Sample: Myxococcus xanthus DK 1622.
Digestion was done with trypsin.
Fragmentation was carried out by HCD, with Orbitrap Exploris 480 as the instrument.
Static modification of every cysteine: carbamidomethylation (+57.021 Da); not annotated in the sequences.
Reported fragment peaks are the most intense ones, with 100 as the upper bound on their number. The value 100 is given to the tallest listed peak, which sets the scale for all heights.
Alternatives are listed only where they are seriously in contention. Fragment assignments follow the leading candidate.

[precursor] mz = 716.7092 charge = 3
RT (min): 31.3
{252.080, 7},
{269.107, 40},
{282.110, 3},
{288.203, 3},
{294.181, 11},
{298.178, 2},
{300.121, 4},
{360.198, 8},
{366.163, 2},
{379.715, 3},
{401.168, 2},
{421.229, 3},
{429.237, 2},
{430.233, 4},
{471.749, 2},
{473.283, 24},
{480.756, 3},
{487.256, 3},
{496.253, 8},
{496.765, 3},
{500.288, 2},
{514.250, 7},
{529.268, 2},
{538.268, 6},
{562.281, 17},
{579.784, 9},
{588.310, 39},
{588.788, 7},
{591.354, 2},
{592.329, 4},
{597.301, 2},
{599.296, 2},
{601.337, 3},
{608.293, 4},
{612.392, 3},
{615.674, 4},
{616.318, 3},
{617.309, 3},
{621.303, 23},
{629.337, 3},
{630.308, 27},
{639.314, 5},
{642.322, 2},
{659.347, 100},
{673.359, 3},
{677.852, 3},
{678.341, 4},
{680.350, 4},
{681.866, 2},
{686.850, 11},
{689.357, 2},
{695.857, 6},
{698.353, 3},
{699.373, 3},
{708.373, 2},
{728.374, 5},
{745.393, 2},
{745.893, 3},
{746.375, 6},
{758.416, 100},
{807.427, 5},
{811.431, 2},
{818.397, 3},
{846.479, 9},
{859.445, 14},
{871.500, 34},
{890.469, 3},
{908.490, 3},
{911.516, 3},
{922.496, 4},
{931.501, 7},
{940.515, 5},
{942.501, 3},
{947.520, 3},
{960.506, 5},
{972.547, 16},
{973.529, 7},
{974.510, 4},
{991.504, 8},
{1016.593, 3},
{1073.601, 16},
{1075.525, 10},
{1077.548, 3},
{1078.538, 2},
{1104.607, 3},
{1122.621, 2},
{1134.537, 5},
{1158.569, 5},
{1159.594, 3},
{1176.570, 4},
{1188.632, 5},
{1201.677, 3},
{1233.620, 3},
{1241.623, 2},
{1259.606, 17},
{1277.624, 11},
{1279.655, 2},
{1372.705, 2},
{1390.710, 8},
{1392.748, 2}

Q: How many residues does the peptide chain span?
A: Peptide length = 20 residues.

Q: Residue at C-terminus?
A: R (arginine).

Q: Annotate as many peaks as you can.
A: y3 +NAR (360.198) | y4 +L (473.283) | y5 +D (588.310) | y6 +A (659.347) | y7 +V (758.416) | y7++ (379.715) | y8 +L (871.500) | y9 +T (972.547) | y10 +T (1073.601) | y11 +D (1188.632) | y18++ (940.515) | b2 +MH (269.107) | b3 +P (366.163) | b5 +PV (562.281) | b7 +PS (746.375) | b8 +L (859.445) | b8++ (430.233) | b9 +T (960.506) | b9++ (480.756) | b10 +D (1075.525) | b10++ (538.268) | b11 +T (1176.570) | b11++ (588.788) | b12 +T (1277.624) | b12++ (639.314) | b13 +L (1390.710) | b13++ (695.857) | b14++ +V (745.393) | y6-NH3 (642.322) | y18-H2O++ (931.501) | b8-H2O++ (421.229) | b9-H2O (942.501) | b9-H2O++ (471.749) | b10-H2O++ (529.268) | b11-H2O (1158.569) | b11-H2O++ (579.784) | b12-H2O (1259.606) | b12-H2O++ (630.308) | b13-H2O (1372.705) | b13-H2O++ (686.850) | int PPV (294.181) | int PSL (298.178) | int PSLTD (514.250) | int PPVPSL (591.354) | b14++ 13C (745.893)

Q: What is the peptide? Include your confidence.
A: MHPPVPSLTDTTLVADLNAR, near certain, 99%

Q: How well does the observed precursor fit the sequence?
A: The theoretical value, m/z 716.7088, yields a relative error of +0.6 ppm.